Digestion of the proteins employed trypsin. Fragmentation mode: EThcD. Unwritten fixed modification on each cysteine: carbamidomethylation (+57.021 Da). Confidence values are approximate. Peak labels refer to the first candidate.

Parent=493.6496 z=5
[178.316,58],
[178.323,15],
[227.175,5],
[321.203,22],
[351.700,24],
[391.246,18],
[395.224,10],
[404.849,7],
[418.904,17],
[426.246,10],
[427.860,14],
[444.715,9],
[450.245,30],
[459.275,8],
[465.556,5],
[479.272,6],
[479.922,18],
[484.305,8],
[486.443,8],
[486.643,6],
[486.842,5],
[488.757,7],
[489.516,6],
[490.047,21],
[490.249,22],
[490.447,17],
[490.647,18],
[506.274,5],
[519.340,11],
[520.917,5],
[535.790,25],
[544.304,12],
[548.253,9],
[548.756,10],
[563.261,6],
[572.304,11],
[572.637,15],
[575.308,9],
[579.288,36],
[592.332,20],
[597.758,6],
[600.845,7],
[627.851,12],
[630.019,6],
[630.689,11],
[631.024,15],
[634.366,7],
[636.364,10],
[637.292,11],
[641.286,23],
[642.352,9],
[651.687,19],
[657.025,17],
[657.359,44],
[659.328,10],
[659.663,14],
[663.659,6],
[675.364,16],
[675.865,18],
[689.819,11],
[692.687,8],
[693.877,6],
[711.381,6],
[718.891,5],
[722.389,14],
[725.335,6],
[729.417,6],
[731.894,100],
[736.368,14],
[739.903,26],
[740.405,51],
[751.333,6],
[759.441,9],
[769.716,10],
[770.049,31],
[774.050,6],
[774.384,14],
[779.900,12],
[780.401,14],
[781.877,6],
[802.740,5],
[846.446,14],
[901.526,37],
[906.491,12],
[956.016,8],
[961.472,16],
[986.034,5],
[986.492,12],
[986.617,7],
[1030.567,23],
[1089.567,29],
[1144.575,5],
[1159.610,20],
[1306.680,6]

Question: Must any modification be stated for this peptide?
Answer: Reportable modification: yes; oxidation on M18.

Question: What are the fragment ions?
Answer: {"506.274": "y4", "548.253": "y9++", "641.286": "y11++", "427.860": "y11+++", "465.556": "y12+++", "637.292": "z5", "751.333": "z6", "597.758": "z10++", "689.819": "z12++", "725.335": "z13++", "781.877": "z14++", "774.050": "z21+++", "535.790": "b10++", "592.332": "b11++", "395.224": "b11+++", "627.851": "b12++", "418.904": "b12+++", "479.272": "c4", "729.417": "c6", "544.304": "c10++", "600.845": "c11++", "636.364": "c12++", "693.877": "c13++", "722.389": "c14++", "779.900": "c15++", "572.304": "c16+++", "659.328": "c18+++", "769.716": "c21+++", "490.047": "p-H2O^5", "490.249": "p-H2O^5 13C", "490.447": "p-H2O^5 13C2", "490.647": "p-H2O^5 13C3", "548.756": "y9++ 13C", "572.637": "c16+++ 13C", "659.663": "c18+++ 13C", "774.384": "z21+++ 13C", "780.401": "c15++ 13C"}

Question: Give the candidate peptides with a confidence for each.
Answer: QVPHLHSSIALADGDRNM[Oxidation]VMTR (85%) or QVPHLHSSIALADGDRNMVM[Oxidation]TR (15%)

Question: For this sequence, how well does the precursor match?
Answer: Expected m/z 493.6495; deviation +0.2 ppm.

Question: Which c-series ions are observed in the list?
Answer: c4, c6, c10, c11, c12, c13, c14, c15, c16, c18 and c21.

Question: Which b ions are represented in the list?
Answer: b10, b11 and b12.